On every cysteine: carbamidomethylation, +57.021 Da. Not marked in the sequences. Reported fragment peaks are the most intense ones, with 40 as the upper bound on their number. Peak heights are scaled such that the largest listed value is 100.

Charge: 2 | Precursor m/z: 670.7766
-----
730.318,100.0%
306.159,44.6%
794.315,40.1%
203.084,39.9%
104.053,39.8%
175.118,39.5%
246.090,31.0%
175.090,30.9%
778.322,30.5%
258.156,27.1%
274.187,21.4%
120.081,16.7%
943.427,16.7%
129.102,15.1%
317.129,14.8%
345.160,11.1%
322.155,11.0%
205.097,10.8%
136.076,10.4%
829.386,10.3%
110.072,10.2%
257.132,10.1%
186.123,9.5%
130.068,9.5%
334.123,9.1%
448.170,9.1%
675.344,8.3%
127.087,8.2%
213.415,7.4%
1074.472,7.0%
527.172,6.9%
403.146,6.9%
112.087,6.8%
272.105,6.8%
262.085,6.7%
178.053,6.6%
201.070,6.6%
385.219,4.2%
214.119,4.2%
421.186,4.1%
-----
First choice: MAMNVPM[+15.9949]EDMR [secure, 98%]
Mods: oxidation on M7
Molecular formula: C52H89N15O18S4
Calculated mass: 1339.5393 Da
Error: -0.5 ppm
Cleavages seen: 7 of 10
Source protein: Serine--glyoxylate aminotransferase (SAMN04488557_3114, A0A1I7NRR5)
Residues: 21-31
Observed mass: 1339.539 Da
Peaks accounted for:
-----
730.318,100.0% y6-CH4SO
306.159,44.6% y2
794.315,40.1% y6
203.084,39.9% b2
104.053,39.8% immonium M
175.118,39.5% y1
246.090,31.0% none
175.090,30.9% a2
778.322,30.5% none
258.156,27.1% none
274.187,21.4% none
120.081,16.7% none
943.427,16.7% y8-CH4SO
129.102,15.1% none
317.129,14.8% internal-AMN
345.160,11.1% internal-MNV
322.155,11.0% none
205.097,10.8% none
136.076,10.4% none
829.386,10.3% y7-CH4SO
110.072,10.2% none
257.132,10.1% none
186.123,9.5% none
130.068,9.5% none
334.123,9.1% b3
448.170,9.1% b4
675.344,8.3% none
127.087,8.2% none
213.415,7.4% none
1074.472,7.0% y9-CH4SO
527.172,6.9% none
403.146,6.9% none
112.087,6.8% immonium R-NH3
272.105,6.8% none
262.085,6.7% none
178.053,6.6% none
201.070,6.6% none
385.219,4.2% none
214.119,4.2% none
421.186,4.1% y3
-----

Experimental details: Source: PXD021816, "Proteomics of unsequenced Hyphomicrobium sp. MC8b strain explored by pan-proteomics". The sample analysed here came from Hyphomicrobium sp. MC8b. Recorded for this sample: strain: MC8b; material: cells; medium: mineral minimal medium; time: exponential phase; genome: PRJEB40967. Proteins were digested with trypsin. Instrument = Q Exactive HF.